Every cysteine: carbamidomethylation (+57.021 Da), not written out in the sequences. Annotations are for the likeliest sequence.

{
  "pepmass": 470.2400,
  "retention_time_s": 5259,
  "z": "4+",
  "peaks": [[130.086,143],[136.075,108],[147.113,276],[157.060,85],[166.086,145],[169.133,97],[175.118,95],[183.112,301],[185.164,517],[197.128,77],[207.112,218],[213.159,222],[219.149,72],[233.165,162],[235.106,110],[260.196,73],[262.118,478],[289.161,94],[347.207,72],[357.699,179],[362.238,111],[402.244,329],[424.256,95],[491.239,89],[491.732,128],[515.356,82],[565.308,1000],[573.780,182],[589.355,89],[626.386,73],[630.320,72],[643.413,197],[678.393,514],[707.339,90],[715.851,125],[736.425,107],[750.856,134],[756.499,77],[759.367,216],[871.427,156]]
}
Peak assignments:
mz,ion
130.086,y1-NH3
147.113,y1
185.164,a2
213.159,b2
362.238,y3
491.239,y8-H2O++
491.732,y8-NH3++
573.780,y9++
630.320,y10++
707.339,y12-NH3++
715.851,y12++
750.856,y13-NH3++
759.367,y13++
871.427,y7
What it could be:
1. IVFSGNLFQHQEDSKK isolated at M+1: uncertain
2. IVFSGN(+0.98)LFQHQEDSKK: outside chance
Protein: Protein Niban 2 (NIBAN2, Q96TA1)
Position in protein: 69-84
Organism: Homo sapiens
Neutral mass: 1876.931 Da (M+1 peak)

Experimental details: The sample is from Homo sapiens. Sample conditions: material: cultured cells; medium: RPMI 1640 with 10% fetal calf serum. The digesting enzyme was trypsin. Peptide fragmentation: HCD.